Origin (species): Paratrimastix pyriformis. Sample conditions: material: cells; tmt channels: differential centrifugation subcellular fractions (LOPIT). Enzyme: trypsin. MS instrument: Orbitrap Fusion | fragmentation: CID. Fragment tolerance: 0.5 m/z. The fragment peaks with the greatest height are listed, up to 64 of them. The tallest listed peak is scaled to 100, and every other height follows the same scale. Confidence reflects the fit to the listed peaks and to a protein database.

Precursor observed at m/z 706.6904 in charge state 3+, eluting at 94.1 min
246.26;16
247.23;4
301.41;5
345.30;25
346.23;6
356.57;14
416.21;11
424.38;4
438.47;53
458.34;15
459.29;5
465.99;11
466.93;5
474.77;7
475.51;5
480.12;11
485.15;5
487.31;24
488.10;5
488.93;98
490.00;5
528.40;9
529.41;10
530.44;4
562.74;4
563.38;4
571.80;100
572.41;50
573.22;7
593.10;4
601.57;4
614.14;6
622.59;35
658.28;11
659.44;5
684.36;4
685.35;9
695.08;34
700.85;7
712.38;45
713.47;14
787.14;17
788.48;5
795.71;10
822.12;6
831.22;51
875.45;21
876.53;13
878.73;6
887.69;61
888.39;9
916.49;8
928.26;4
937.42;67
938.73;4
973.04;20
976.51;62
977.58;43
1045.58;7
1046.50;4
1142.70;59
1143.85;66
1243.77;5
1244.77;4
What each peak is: 246.26 is y2; 345.30 is y3; 416.21 is b2; 438.47 is b6^2; 458.34 is y4; 487.31 is b3; 488.93 is b7^2; 528.40 is b8-H2O^2; 529.41 is y5; 530.44 is y5 13C; 571.80 is y10^2; 622.59 is y11^2; 658.28 is y6; 659.44 is y6 13C; 712.38 is b5; 713.47 is b5 13C; 795.71 is b12^2; 831.22 is b13^2; 875.45 is b6; 876.53 is b6 13C; 887.69 is b14^2; 916.49 is y8; 937.42 is b15^2; 976.51 is b7; 977.58 is b7 13C; 1045.58 is y9; 1046.50 is y9 13C; 1142.70 is y10; 1243.77 is y11; 1244.77 is y11 13C
Likeliest peptide: [+229.1629]-ADAPQYTPEEEEALVAR - firm
Modified residues: a TMT 6/10/11-plex tag on the N-terminus
Precursor error: +0.7 ppm
Intensity explained: 71%
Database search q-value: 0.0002
Protein: Ubiquitin-activating enzyme E1 1 (PAPYR_214, A0ABQ8UWM5)
Organism: Paratrimastix pyriformis